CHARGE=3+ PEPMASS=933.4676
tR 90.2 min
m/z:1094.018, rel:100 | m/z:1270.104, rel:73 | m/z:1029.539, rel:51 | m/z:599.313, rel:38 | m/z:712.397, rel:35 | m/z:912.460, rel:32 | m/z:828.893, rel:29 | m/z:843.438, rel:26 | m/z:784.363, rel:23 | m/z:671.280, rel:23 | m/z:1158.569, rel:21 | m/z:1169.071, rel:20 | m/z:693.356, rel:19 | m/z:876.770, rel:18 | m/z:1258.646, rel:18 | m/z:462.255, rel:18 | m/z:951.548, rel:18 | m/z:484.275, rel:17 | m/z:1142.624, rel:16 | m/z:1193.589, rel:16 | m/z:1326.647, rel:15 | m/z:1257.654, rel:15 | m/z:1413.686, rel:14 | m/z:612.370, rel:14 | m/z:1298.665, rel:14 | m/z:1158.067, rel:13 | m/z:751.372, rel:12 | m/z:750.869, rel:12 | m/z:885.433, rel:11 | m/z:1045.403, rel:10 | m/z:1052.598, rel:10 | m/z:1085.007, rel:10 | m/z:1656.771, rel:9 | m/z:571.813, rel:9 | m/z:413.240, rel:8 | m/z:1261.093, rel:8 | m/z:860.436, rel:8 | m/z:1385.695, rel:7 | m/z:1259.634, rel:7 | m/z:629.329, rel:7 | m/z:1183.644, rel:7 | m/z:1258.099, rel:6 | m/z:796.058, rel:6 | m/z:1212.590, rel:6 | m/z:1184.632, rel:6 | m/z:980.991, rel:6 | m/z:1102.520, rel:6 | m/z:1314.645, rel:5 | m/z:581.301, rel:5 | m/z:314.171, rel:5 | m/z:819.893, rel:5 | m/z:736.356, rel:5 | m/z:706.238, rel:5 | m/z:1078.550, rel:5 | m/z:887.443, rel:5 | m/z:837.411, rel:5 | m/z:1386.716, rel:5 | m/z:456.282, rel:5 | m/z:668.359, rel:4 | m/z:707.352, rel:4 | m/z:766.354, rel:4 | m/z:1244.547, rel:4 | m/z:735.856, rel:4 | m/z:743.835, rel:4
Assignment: AVLEAKPQ[Deamidated]ITMDDGADLVSMLHSDLK
Match confidence: 95%
PTMs: deamidation on Q8; Formula: C120H200N30O42S2; Calculated mass: 2797.3878 Da; Precursor error: -2.4 ppm; Share of listed intensity explained: 86%; Backbone bonds with an ion: 21 of 25; Observed mass: 2797.381 Da; Residues whose order the peaks leave open: A1-V2, P7-I9, V18-S19
Ions assigned: 314.171: int. LEA, 413.240: b4, 456.282: a5, 462.255: y4, 484.275: b5, 571.813: y10++, 581.301: y5-H2O, 599.313: y5, 612.370: b6, 629.329: y11++, 693.356: y13++, 707.352: b13++, 712.397: y6, 735.856: b14++, 736.356: b14++ isotope, 750.869: y14++, 751.372: y14++ isotope, 819.893: b16-H2O++, 828.893: b16++, 843.438: y7, 876.770: y24+++, 885.433: b17++, 912.460: y8-H2O, 951.548: b9, 1029.539: y9, 1052.598: b10, 1085.007: y20-H2O++, 1094.018: y20++, 1142.624: y10, 1158.067: y21++, 1158.569: y21++ isotope, 1169.071: b22++, 1183.644: b11, 1193.589: y22++, 1212.590: b23++, 1257.654: y11, 1258.099: y23++, 1258.646: y11 isotope, 1261.093: b24-H2O++, 1270.104: b24++, 1298.665: b12, 1314.645: y24++, 1326.647: b25++, 1385.695: y13, 1413.686: b13, 1656.771: b16

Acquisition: The protease here was trypsin. The peptide ions were fragmented by CID; the mass spectrometer was LTQ Orbitrap Velos.